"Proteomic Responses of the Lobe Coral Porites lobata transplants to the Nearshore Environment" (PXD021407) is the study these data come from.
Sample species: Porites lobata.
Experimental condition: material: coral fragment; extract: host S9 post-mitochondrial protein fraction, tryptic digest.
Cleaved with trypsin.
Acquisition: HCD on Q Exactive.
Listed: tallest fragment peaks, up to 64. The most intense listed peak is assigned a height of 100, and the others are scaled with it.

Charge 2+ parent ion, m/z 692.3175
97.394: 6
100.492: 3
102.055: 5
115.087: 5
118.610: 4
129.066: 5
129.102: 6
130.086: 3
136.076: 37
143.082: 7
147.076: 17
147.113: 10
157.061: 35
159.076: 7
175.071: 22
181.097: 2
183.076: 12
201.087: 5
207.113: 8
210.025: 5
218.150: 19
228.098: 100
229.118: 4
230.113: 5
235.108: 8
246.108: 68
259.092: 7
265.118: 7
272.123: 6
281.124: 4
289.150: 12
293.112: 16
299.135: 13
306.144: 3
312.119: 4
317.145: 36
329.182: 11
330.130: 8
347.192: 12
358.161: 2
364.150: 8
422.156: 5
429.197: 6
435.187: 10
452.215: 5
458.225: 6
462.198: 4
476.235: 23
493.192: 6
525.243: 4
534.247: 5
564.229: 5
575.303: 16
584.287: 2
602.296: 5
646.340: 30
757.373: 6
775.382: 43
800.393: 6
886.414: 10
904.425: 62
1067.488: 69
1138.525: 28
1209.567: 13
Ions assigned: 147.113: y1 +K, 218.150: y2 +A, 347.192: y3 +E, 476.235: y4 +E, 575.303: y5 +V, 646.340: y6 +A, 775.382: y7 +E, 904.425: y8 +E, 1067.488: y9 +Y, 534.247: y9 2+, 1138.525: y10 +A, 1209.567: y11 +A, 175.071: b2 +SS, 246.108: b3 +A, 317.145: b4 +A, 129.102: y1-H2O, 130.086: y1-NH3, 329.182: y3-H2O, 458.225: y4-H2O, 757.373: y7-H2O, 886.414: y8-H2O, 525.243: y9-H2O 2+, 157.061: b2-H2O, 228.098: b3-H2O, 299.135: b4-H2O, 462.198: b5-H2O, 147.076: a2, 289.150: a4, 115.087: internal-AA-CO, 143.082: internal-AA, 159.076: internal-SA, 183.076: internal-EA-H2O, 201.087: internal-EA, 207.113: internal-AY-CO, 229.118: internal-VE, 230.113: internal-SAA, 235.108: internal-AY, 259.092: internal-EE, 265.118: internal-YE-CO, 293.112: internal-YE, 306.144: internal-AAY, 312.119: internal-EEA-H2O, 330.130: internal-EEA, 358.161: internal-VEE, 364.150: internal-AYE, 422.156: internal-YEE, 429.197: internal-EEAV, 435.187: internal-AAYE, 493.192: internal-AYEE, 102.055: Imm-E, 136.076: Imm-Y
Best match: SSAAYEEAVEEAK
ID confidence: confident
Calculated mass: 1382.6202 Da | Share of listed intensity explained: 94% | Backbone bonds with an ion: 11 of 12 | Protein: 14-3-3 domain-containing protein (PLOB_00041220, A0ABN8PBL3) | Precursor neutral mass: 1382.620 Da | Stretches of unproven order: none